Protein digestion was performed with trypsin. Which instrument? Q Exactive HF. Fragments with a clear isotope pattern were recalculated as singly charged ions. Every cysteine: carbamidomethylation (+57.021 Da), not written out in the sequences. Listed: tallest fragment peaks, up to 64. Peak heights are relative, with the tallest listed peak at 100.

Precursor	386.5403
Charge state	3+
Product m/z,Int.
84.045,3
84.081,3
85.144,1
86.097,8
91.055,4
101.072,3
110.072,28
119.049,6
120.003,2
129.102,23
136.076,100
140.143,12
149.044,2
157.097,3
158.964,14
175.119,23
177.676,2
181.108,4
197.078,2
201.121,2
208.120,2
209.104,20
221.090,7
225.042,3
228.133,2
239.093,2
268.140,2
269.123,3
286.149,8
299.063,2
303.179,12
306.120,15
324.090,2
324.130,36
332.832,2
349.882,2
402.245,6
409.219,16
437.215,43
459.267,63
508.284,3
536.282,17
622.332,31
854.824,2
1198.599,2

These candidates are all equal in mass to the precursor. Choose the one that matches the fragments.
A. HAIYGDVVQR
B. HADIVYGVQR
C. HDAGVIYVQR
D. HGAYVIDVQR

The peptide is HADIVYGVQR (B). Tally of matched b and y ions: 4 for A, 9 for B, 4 for C and 3 for D.

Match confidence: near certain
Identified fragments:
* 84.045 = imm. Q-NH3
* 86.097 = imm. L/I
* 101.072 = imm. Q
* 110.072 = imm. H
* 129.102 = int GV-CO
* 136.076 = imm. Y
* 157.097 = int GV
* 175.119 = y1
* 181.108 = a2
* 209.104 = b2
* 221.090 = int YG
* 228.133 = int VQ
* 286.149 = y2-NH3
* 303.179 = y2
* 306.120 = b3-H2O
* 324.130 = b3
* 402.245 = y3
* 409.219 = a4
* 437.215 = b4
* 459.267 = y4
* 508.284 = a5
* 536.282 = b5
* 622.332 = y5